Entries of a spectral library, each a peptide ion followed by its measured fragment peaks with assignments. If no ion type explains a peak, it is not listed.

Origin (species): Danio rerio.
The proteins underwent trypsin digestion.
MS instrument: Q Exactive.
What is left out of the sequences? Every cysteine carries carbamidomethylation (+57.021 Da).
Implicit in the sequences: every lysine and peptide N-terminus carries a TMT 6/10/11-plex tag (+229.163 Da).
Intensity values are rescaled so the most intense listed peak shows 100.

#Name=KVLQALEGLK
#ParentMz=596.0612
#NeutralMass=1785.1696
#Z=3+
	230.170/100 [whole tag]
	294.218/14 [b1++]
	313.186/8 [LQA internal]
	343.753/22 [b2++]
	376.276/37 [y1]
	464.323/35 [b4++]
	499.842/13 [b5++]
	546.382/14 [y3]
	587.427/9 [b1]
	675.423/22 [y4]
Match probability: 0.99

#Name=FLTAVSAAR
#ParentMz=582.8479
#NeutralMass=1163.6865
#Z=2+
	112.087/8 [imm R-NH3]
	120.081/69 [imm F]
	158.093/9 [y1-NH3]
	175.119/26 [y1]
	230.170/100 [whole tag]
	349.244/5 [a1]
	377.240/10 [b1]
	490.324/6 [b2]
	662.409/7 [b4]
Match probability: 0.98

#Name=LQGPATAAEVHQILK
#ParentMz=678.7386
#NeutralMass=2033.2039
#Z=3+
	110.072/100 [imm H]
	230.170/80 [whole tag]
	266.125/19 [HQ internal]
	343.254/11 [b1]
	376.275/60 [y1]
	471.313/16 [b2]
	489.359/54 [y2]
	528.336/18 [b3]
	602.445/37 [y3]
	696.427/14 [b5]
	730.504/16 [y4]
	797.473/18 [b6]
	867.559/13 [y5]
	939.547/13 [b8]
	1068.590/42 [b9]
	1167.651/17 [b10]
Match probability: 0.99